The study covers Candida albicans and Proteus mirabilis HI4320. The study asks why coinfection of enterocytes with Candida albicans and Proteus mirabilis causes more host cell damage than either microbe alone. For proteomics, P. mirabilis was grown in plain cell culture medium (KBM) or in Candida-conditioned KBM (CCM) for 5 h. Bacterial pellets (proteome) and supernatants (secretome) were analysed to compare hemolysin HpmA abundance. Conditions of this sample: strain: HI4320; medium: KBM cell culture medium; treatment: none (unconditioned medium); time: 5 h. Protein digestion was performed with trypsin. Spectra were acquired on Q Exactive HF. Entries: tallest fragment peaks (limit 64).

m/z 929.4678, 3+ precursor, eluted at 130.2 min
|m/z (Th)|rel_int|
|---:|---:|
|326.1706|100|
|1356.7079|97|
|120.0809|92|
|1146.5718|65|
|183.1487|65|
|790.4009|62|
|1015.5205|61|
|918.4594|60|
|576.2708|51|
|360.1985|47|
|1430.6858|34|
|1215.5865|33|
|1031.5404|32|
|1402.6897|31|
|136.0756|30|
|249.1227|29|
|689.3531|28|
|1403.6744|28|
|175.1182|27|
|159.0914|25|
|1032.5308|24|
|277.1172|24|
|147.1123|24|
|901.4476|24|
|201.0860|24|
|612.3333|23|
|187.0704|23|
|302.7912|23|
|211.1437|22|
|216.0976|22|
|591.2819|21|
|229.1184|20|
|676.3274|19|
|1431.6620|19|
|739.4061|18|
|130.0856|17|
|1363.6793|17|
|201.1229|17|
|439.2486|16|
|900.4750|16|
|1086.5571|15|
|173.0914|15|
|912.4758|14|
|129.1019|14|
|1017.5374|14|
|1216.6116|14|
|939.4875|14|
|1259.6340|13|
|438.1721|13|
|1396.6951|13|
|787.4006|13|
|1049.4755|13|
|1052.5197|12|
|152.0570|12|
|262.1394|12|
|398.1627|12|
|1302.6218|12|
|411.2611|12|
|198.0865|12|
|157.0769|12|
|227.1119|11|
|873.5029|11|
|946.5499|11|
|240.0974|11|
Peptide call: FEGTRPVLDAESQPIDIQTLSEGQR (confident)
Mods: none
Matched intensity: 68%
Source protein: D-alanyl-D-alanine carboxypeptidase (PMI1557, B4EY71)
Position in protein: 66-90
Observed mass: 2785.382 Da
Order taken from the database: F1-E2, G3-R5, P6-V7, L8-D9, S21-E22, G23-Q24
Identified fragments: 120.0809: imm(F) | 173.0914: int(AE-CO) | 175.1182: y1 | 183.1487: int(PI-CO) | 187.0704: int(EG) | 198.0865: int(SQ-H2O) | 201.0860: int(AE) | 201.1229: int(LS) | 211.1437: int(PI) | 216.0976: int(SQ) | 229.1184: int(LD) | 249.1227: a2 | 277.1172: b2 | 326.1706: int(PID) | 360.1985: y3 | 576.2708: y5 | 591.2819: b5 | 689.3531: y6 | 787.4006: b7 | 790.4009: y7 | 918.4594: y8 | 1015.5205: b9 | 1031.5404: y9 | 1086.5571: b10 | 1146.5718: y10 | 1215.5865: b11 | 1259.6340: y11 | 1302.6218: b12 | 1356.7079: y12 | 1402.6897: a13 | 1430.6858: b13